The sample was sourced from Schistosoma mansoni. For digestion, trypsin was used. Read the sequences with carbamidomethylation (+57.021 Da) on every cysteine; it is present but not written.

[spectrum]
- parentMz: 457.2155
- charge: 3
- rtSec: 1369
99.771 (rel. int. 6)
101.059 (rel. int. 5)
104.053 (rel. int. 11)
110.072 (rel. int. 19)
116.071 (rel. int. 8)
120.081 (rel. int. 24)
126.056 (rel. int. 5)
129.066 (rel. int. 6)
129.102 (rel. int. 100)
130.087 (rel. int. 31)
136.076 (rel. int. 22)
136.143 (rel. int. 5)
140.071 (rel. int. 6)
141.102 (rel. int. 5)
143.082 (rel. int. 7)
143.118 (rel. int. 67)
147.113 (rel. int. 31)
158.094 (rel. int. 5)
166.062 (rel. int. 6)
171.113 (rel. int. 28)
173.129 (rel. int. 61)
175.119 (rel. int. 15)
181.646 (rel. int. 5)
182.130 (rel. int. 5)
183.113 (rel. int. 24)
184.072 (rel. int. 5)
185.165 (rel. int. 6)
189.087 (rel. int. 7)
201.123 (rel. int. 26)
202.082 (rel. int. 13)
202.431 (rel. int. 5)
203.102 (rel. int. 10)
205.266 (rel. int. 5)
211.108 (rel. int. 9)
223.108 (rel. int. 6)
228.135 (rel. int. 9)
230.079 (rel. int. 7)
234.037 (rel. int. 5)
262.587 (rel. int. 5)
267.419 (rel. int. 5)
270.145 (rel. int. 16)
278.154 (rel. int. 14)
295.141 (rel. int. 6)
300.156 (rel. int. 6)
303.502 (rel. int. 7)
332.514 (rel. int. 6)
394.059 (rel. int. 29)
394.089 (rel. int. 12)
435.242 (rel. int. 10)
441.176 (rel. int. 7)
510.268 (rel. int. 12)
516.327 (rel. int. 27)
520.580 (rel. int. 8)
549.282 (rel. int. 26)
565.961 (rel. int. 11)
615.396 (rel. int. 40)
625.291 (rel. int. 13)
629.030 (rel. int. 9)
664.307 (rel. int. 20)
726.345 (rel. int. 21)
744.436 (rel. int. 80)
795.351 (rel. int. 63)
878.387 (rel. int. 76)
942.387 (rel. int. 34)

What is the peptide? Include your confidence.
1) INSIM[+15.9949]MDNCKK, probability 0.98

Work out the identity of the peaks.
- immonium M, 104.05
- y1-H2O, 129.10
- y1-NH3, 130.09
- y1, 147.11
- b2-NH3, 211.11
- b2, 228.14
- y3, 435.24
- y4, 549.28
- y5, 664.31
- y6, 795.35
- y7-CH4SO, 878.39
- y7, 942.39